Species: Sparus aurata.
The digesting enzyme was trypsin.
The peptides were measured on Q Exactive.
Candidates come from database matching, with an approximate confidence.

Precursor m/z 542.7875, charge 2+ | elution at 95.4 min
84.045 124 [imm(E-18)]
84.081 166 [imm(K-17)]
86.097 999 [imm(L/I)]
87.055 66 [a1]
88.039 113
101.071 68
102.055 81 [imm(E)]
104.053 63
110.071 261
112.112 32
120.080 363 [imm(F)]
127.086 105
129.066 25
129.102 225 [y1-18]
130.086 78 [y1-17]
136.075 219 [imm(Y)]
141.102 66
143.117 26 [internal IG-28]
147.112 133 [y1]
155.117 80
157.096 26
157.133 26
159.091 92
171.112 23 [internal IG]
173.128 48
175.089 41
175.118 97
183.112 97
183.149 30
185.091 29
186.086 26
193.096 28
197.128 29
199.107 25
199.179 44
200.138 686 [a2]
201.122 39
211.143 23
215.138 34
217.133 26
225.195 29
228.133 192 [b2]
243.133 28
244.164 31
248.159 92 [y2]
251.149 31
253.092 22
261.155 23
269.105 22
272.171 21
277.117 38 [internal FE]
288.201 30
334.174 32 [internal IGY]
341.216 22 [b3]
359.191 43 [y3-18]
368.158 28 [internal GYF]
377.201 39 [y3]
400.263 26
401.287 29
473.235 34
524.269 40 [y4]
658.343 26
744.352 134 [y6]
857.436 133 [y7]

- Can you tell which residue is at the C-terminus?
  It is lysine (K).

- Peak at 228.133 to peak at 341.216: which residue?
  The two peaks differ by 113.083; this matches leucine or isoleucine (L/I), residue mass 113.084.

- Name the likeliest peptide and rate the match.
  NIIGYFETK
Certainty: 99%

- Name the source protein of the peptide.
  Endoplasmic reticulum protein 44 (ERP44, A0A671UG09), residues 163 to 171.

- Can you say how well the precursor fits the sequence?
  The calculated m/z equals 542.7873; accordingly, the error equals +0.4 ppm.